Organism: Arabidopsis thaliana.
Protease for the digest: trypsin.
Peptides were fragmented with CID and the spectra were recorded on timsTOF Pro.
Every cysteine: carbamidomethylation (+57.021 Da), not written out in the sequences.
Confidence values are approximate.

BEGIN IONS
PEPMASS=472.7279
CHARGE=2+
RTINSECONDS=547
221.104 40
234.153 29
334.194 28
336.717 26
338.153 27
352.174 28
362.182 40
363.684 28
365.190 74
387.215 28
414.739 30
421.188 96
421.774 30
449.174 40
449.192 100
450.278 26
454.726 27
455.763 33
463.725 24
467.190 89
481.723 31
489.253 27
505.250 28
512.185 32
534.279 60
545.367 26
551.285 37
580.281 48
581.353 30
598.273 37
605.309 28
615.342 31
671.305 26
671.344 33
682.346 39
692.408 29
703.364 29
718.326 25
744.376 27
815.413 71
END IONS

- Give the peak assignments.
  365.19  y_3 +MSK
615.34  y_5 +HL
744.38  y_6 +E
815.41  y_7 +A
467.19  b_4
580.28  b_5 +L
363.68  y_6-H2O++
449.17  b_4-H2O
463.73  prec-H2O++

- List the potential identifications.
  1. EAEHLMSK: 0.98